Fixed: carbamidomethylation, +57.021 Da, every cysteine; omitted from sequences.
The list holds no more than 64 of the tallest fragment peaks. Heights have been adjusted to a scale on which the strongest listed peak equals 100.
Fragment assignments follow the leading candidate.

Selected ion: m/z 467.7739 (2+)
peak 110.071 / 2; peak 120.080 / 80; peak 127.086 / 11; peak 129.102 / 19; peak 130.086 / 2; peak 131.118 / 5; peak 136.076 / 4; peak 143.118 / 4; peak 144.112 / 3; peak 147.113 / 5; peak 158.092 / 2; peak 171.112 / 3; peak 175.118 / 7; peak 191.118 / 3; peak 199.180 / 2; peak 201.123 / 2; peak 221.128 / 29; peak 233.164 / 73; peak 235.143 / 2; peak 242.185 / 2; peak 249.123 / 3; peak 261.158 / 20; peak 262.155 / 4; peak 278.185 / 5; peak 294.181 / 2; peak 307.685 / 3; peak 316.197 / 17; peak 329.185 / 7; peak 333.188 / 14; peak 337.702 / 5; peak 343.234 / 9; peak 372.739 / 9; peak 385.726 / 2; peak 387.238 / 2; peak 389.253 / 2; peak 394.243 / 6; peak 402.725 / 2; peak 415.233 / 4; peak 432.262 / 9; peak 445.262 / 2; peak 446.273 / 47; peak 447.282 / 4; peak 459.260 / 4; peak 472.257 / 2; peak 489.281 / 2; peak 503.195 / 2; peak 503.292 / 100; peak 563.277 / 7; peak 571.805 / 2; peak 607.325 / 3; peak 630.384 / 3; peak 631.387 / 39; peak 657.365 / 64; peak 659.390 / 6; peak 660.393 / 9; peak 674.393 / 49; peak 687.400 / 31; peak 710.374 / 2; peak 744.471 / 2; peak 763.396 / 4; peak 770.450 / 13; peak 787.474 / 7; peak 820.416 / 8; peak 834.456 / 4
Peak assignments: y_1 = 175.12; y_2 = 262.16; y_3 = 333.19; y_4 = 446.27; y_5 = 503.29; y_6 = 674.39; y_6²⁺ = 337.70; y_7 = 787.47; y_7²⁺ = 394.24; b_2 = 261.16; b_3 = 432.26; b_4 = 489.28; y_1-NH3 = 158.09; y_6-NH3 = 657.37; y_6-NH3²⁺ = 329.19; y_7-NH3 = 770.45; y_7-NH3²⁺ = 385.73; b_3-NH3 = 415.23; b_4-NH3 = 472.26; a_2 = 233.16; prec-NH3²⁺ = 459.26; int(GL-CO) = 143.12; int(GL) = 171.11; F immonium = 120.08
Proposed peptides:
  FLK[+43.0058]GLASR (fairly confident, 90%)
PTMs: carbamylation on K3
Formula: C42H71N13O11
Bond coverage: 7 of 7
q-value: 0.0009
Source protein: DNA repair nuclease/redox regulator APEX1 (APEX1, P27695)
Precursor neutral mass: 933.533 Da
Order not shown by the fragments: none

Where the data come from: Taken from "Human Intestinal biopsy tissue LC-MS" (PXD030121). The specimen is from Homo sapiens. Conditions of this sample: material: colon biopsy tissue; clinical group: severe ulcerative colitis; treatment: none (no infliximab history). Proteolysis was carried out with trypsin. Which instrument and fragmentation? Orbitrap Exploris 480 and HCD.